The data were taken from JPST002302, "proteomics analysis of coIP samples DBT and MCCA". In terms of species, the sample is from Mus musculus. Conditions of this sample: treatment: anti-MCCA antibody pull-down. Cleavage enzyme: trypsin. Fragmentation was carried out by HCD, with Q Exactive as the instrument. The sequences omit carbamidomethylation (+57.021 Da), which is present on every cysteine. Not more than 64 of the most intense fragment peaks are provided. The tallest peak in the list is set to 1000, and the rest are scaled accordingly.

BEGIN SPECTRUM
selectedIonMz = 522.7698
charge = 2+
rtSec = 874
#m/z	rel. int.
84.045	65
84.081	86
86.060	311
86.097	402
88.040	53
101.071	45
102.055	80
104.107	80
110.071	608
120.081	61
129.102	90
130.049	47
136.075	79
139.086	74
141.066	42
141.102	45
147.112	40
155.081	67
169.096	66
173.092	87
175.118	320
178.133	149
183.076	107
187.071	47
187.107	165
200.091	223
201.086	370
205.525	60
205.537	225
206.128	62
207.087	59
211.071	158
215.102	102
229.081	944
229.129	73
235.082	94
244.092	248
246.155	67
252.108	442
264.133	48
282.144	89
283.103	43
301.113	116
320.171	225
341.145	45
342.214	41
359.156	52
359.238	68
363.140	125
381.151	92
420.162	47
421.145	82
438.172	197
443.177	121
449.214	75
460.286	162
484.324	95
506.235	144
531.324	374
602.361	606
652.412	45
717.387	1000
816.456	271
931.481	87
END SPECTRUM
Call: [+42.0106]-ADVDAATLAR
ID confidence: very likely
Next best: none
Modifications: acetylation on the N-terminus
Formula: C43H73N13O17
Share of listed intensity explained: 56%
Backbone bonds with an ion: 9 of 9
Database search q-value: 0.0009
Source protein: Desmin (Des, P31001)
Position in protein: 212-221
Stretches of unproven order: none
What each peak is:
  86.06 a1
  86.10 imm(L/I)
  88.04 imm(D)
  155.08 internal-AT-H2O
  173.09 internal-AT
  175.12 y1
  187.07 internal-DA
  187.11 internal-DV-CO
  201.09 a2
  211.07 b2-H2O
  215.10 internal-DV
  229.08 b2
  229.13 y2-NH3
  246.16 y2
  342.21 y3-NH3
  359.16 internal-DAAT
  359.24 y3
  443.18 b4
  460.29 y4
  531.32 y5
  602.36 y6
  717.39 y7
  816.46 y8
  931.48 y9